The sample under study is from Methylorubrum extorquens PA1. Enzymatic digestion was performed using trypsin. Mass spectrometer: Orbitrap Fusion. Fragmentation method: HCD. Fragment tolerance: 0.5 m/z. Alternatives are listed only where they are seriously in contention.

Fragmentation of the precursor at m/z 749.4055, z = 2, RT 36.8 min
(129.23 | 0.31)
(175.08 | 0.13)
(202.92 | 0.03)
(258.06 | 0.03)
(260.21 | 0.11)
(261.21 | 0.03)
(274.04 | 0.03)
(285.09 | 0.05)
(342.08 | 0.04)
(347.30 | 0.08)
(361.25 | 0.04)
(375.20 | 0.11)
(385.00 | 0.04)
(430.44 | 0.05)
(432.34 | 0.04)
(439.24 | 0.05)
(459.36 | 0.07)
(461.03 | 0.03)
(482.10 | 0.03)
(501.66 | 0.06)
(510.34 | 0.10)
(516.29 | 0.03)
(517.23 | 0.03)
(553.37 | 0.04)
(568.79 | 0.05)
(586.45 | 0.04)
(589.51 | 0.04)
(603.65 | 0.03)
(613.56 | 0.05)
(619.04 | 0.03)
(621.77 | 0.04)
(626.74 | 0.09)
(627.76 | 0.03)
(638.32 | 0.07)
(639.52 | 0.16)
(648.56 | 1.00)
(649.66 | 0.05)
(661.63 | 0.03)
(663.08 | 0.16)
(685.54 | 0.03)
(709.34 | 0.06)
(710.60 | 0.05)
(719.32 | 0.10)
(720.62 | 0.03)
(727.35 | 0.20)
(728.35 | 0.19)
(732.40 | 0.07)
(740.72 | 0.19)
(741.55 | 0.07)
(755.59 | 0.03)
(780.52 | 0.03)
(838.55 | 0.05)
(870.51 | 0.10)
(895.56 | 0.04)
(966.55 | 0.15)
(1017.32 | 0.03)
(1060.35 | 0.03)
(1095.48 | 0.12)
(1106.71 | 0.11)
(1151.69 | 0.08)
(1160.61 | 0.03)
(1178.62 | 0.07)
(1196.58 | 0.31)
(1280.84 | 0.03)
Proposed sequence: SDATPRPLAIETAR (confidence 99%)
Mods: none | Monoisotopic mass: 1496.7947 Da | Error: +1.2 ppm | Share of listed intensity explained: 37% | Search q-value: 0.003 | Protein: Delta-aminolevulinic acid dehydratase (hemB, A0AAX3WFN2) | Taxon: Methylorubrum extorquens
Fragment annotation: 175.08 a_2 or y_1; 274.04 b_3; 347.30 y_3; 375.20 b_4; 589.51 y_5; 639.52 y_12-18^2; 648.56 y_12^2; 740.72 prec-18^2; 838.55 b_8; 870.51 y_8; 1106.71 y_10-17; 1151.69 b_11